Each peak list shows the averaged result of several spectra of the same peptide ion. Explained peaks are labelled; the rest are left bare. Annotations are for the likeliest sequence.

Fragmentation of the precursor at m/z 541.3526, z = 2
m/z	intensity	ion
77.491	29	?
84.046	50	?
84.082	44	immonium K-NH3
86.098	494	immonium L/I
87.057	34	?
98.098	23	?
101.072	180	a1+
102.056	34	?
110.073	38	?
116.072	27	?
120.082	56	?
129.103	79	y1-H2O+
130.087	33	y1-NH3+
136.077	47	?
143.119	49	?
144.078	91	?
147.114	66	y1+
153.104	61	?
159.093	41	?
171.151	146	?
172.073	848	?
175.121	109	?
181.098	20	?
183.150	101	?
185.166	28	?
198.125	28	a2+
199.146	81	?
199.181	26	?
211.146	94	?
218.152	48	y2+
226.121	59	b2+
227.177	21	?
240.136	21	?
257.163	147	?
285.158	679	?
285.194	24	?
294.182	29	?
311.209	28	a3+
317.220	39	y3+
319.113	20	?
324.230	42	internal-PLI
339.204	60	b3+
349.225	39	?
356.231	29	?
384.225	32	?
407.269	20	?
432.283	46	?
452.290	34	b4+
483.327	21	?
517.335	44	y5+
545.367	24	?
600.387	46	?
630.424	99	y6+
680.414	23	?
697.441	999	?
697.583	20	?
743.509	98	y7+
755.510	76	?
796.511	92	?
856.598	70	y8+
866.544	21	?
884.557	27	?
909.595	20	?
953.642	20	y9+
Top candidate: (cam)-APLIITVVAK [0.99]
Modifications: carbamidomethylation on the N-terminus

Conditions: organism=Escherichia coli. Fragmentation: HCD.